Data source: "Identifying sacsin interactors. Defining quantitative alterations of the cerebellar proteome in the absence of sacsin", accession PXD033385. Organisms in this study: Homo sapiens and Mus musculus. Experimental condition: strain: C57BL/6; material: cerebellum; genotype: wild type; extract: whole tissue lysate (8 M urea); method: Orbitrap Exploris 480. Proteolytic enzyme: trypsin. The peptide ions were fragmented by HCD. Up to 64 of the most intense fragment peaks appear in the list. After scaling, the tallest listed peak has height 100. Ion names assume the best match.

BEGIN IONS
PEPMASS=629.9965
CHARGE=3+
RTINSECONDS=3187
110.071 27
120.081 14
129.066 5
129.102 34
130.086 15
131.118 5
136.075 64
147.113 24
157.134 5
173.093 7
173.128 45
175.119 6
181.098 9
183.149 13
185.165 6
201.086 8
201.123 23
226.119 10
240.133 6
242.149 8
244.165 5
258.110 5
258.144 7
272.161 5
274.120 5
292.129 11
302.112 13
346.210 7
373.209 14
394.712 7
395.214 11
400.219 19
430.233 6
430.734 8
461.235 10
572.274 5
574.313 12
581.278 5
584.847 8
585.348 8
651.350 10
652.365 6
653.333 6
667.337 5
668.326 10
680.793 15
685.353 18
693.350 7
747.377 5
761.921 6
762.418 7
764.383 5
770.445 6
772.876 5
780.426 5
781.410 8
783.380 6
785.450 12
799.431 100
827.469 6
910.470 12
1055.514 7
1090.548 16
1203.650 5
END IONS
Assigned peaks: 147.113 is y1+, 346.210 is y3+, 461.235 is y4+, 574.313 is y5+, 799.431 is y7+, 400.219 is y7++, 1090.548 is y9+, 1203.650 is y10+, 201.123 is b2+, 272.161 is b3+, 572.274 is b6+, 685.353 is b7+, 129.102 is y1-H2O+, 130.086 is y1-NH3+, 258.144 is y2-NH3+, 910.470 is y8-NH3+, 667.337 is b7-H2O+, 668.326 is b7-NH3+, 780.426 is b8-H2O+, 781.410 is b8-NH3+, 173.128 is a2+, 244.165 is a3+, 173.093 is internal AE-CO, 201.086 is internal AE, 226.119 is internal QP, 242.149 is internal QL, 258.110 is internal AEG, 292.129 is internal YQ, 136.075 is Imm-Y
Best candidate: SLAEGNLLYQPQLDAQK
How sure: 99%
Also possible: none
PTMs: none
Chemical formula: C83H134N22O28
Monoisotopic mass: 1886.9738 Da
Backbone bonds with an ion: 10 of 16
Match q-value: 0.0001
Protein's organism: Mus musculus